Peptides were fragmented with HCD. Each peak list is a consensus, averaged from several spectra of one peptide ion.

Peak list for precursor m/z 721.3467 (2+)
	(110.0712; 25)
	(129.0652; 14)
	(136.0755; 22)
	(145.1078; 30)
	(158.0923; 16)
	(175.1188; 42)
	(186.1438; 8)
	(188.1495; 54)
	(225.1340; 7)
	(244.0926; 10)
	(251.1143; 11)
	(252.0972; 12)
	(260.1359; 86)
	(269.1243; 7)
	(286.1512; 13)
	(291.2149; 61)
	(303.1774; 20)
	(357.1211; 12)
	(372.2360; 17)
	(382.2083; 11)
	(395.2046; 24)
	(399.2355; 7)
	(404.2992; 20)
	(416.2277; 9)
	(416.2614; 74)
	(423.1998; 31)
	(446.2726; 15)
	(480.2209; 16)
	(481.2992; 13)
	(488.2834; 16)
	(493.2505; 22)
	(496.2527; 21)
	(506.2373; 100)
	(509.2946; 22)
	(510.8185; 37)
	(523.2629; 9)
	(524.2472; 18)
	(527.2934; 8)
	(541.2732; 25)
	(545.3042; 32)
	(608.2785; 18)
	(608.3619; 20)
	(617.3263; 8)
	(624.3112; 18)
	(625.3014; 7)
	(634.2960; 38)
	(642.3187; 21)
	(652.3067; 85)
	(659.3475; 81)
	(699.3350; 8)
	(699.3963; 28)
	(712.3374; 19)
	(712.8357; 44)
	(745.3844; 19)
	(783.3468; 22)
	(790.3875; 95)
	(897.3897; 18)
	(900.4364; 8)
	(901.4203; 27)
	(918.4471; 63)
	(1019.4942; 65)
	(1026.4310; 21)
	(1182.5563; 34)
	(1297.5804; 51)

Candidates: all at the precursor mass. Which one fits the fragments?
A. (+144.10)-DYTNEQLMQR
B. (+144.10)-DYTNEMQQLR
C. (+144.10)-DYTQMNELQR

C
Match counts for b and y ions: 8 for A, 9 for B and 16 for C.

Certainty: confident, 99%
Ions assigned: 136.0755 (immonium Y), 145.1078 (tag ion), 158.0923 (y1-NH3), 175.1188 (y1), 244.0926 (internal NE), 260.1359 (b1), 286.1512 (y2-NH3), 303.1774 (y2), 395.2046 (a2), 399.2355 (y3-NH3), 416.2614 (y3), 423.1998 (b2), 496.2527 (a3), 506.2373 (b3-H2O), 524.2472 (b3), 527.2934 (y4-H2O), 545.3042 (y4), 624.3112 (a4), 634.2960 (b4-H2O), 642.3187 (y5-NH3), 652.3067 (b4), 659.3475 (y5), 712.3374 (p-H2O^2+), 712.8357 (p-NH3^2+), 783.3468 (b5), 790.3875 (y6), 897.3897 (b6), 900.4364 (y7-H2O), 901.4203 (y7-NH3), 918.4471 (y7), 1019.4942 (y8), 1026.4310 (b7), 1182.5563 (y9)